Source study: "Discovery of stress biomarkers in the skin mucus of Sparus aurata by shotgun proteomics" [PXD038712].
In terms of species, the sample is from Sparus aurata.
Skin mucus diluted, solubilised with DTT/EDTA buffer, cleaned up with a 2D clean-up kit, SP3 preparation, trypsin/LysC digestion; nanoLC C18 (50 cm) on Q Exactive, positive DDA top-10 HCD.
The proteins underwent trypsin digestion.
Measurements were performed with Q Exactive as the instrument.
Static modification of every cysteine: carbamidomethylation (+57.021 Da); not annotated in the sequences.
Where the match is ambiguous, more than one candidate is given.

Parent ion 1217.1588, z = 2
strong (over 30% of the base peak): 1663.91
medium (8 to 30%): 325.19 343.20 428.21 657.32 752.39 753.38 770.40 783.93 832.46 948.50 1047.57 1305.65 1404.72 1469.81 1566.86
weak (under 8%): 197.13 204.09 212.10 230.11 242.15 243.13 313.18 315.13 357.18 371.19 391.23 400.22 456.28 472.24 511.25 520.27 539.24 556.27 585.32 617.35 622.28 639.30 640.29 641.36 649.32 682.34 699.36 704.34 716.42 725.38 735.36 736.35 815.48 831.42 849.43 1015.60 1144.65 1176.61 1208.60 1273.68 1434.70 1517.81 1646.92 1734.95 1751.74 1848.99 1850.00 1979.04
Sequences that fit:
- ITQLENAPPPVEESIVVEEVLK [99%]
Mods: none | Calculated monoisotopic mass: 2432.3050 Da | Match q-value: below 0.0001 | Species: Sparus aurata | Measured neutral mass: 2432.303 Da | Residues whose order the peaks leave open: I1-Q3, P10-V11, S14-I15, E18-K22
Peaks accounted for:
m/z 1663.91: y15
m/z 770.40: b7
m/z 832.46: y15^2
m/z 1566.86: y14
m/z 325.19: b3-H2O
m/z 343.20: b3
m/z 783.93: y14^2
m/z 428.21: internal LENA
m/z 1469.81: y13
m/z 753.38: b7-NH3
m/z 752.39: b7-H2O
m/z 230.11: internal TQ
m/z 1850.00: y17 M+1
m/z 815.48: y7
m/z 472.24: internal TQLE
m/z 1734.95: y16
m/z 456.28: b4
m/z 699.36: b6
m/z 1848.99: y17
m/z 197.13: b2-H2O
m/z 716.42: y6
m/z 371.19: internal QLE
m/z 682.34: b6-NH3
m/z 315.13: internal ENA
m/z 649.32: internal PPPVEE
m/z 357.18: internal LEN
m/z 242.15: internal QL
m/z 520.27: internal PPPVE
m/z 585.32: b5
m/z 1144.65: y10
m/z 1015.60: y9
m/z 1273.68: y11
m/z 391.23: internal PPPV
m/z 212.10: internal TQ-H2O
m/z 243.13: internal LE
m/z 617.35: y5